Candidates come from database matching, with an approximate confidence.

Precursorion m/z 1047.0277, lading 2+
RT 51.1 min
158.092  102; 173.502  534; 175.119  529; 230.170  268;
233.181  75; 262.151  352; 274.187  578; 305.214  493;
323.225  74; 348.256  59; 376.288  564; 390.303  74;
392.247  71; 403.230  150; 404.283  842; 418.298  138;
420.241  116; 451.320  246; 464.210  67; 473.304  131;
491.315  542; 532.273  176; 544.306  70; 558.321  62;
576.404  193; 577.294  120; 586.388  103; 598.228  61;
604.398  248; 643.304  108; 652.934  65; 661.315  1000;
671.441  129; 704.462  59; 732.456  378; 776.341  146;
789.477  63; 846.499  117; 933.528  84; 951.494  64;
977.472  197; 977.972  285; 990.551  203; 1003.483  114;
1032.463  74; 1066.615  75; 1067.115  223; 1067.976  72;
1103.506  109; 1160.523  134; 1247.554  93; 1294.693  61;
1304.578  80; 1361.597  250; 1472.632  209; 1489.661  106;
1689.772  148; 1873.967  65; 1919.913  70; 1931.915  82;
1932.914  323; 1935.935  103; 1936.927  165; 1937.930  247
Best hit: [TMTpro]-VSIQGGSGPMVDEEEVR (99%)
PTMs: a TMTpro tag on the N-terminus; Formula: C81[13C]7H146N22[15N]2O32S; Error: -1.1 ppm; Share of listed intensity explained: 62%; Bonds covered: 14 of 16; Neutral mass: 2092.041 Da; Order not fixed by the main ion series: P9-V11
Peak annotations: 158.092 y(1)-NH3, 175.119 y(1), 274.187 y(2), 305.214 tag ion, 376.288 a(1), 403.230 y(3), 404.283 b(1), 473.304 b(2)-H2O, 491.315 b(2), 532.273 y(4), 576.404 a(3), 586.388 b(3)-H2O, 604.398 b(3), 643.304 y(5)-H2O, 661.315 y(5), 704.462 a(4), 732.456 b(4), 776.341 y(6), 789.477 b(5), 846.499 b(6), 933.528 b(7), 990.551 b(8), 1103.506 y(9), 1160.523 y(10), 1247.554 y(11), 1304.578 y(12), 1361.597 y(13), 1472.632 y(14)-NH3, 1489.661 y(14), 1689.772 y(16)

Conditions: The specimen is from Rattus norvegicus. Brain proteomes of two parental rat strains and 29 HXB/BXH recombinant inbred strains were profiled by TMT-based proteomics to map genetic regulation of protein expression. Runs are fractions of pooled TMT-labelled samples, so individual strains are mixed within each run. The protein sample was treated with trypsin for digestion. Instrument = Orbitrap Fusion; fragmentation = HCD.